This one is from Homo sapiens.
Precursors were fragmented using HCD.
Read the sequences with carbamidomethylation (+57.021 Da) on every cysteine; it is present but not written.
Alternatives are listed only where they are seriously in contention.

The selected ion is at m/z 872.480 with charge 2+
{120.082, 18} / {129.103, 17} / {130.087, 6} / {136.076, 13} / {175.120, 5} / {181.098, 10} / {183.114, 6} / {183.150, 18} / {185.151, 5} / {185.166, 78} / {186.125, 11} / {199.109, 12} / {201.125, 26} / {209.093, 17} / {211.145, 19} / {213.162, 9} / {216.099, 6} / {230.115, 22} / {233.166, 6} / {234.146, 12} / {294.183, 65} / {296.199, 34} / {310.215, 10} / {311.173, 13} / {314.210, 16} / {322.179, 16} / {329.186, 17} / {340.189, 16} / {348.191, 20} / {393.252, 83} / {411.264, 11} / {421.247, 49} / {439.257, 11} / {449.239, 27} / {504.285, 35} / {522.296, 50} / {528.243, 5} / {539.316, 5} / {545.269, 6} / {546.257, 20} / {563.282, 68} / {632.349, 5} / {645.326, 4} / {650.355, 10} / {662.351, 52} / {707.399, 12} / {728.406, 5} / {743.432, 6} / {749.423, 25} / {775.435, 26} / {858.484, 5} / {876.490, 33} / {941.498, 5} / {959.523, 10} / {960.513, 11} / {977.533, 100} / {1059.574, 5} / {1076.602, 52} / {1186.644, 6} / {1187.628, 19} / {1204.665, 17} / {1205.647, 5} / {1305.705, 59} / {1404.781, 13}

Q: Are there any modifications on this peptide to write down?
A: Modifications to report: none.

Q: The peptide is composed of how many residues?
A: 16 residues.

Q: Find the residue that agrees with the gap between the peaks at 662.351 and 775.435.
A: Gap 113.084: leucine or isoleucine (L/I), residue mass 113.084.

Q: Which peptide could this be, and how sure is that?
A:
1. EPLVTQVTTLVNTNSK [very high]

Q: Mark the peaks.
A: 234.15 = y2; 348.19 = y3; 449.24 = y4; 563.28 = y5; 662.35 = y6; 775.44 = y7; 876.49 = y8; 977.53 = y9; 1076.60 = y10; 1204.67 = y11; 1305.71 = y12; 1404.78 = y13; 340.19 = b3; 439.26 = b4; 129.10 = y1-H2O; 130.09 = y1-NH3; 545.27 = y5-H2O; 546.26 = y5-NH3; 645.33 = y6-NH3; 959.52 = y9-H2O; 960.51 = y9-NH3; 1059.57 = y10-NH3; 1186.64 = y11-H2O; 1187.63 = y11-NH3; 209.09 = b2-H2O; 322.18 = b3-H2O; 421.25 = b4-H2O; 522.30 = b5-H2O; 650.36 = b6-H2O; 749.42 = b7-H2O; 199.11 = a2; 411.26 = a4; 183.11 = int VT-H2O; 183.15 = int PL-CO; 185.17 = int LV-CO; 201.13 = int VT; 211.15 = int PL; 213.16 = int LV; 216.10 = int NT; 230.12 = int TQ; 296.20 = int LVT-H2O; 310.22 = int PLV; 311.17 = int VTQ-H2O; 314.21 = int LVT; 329.19 = int VTQ

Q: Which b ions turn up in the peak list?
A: b3 and b4.

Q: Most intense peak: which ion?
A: The annotation at m/z 977.533 is y9, which stands for the last 9 residues (TTLVNTNSK), charge 1+.

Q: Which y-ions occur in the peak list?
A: y2, y3, y4, y5, y6, y7, y8, y9, y10, y11, y12 and y13.

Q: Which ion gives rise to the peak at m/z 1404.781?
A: The peak at m/z 1404.781 comes from y13, that is, the last 13 residues (VTQVTTLVNTNSK), charge 1+.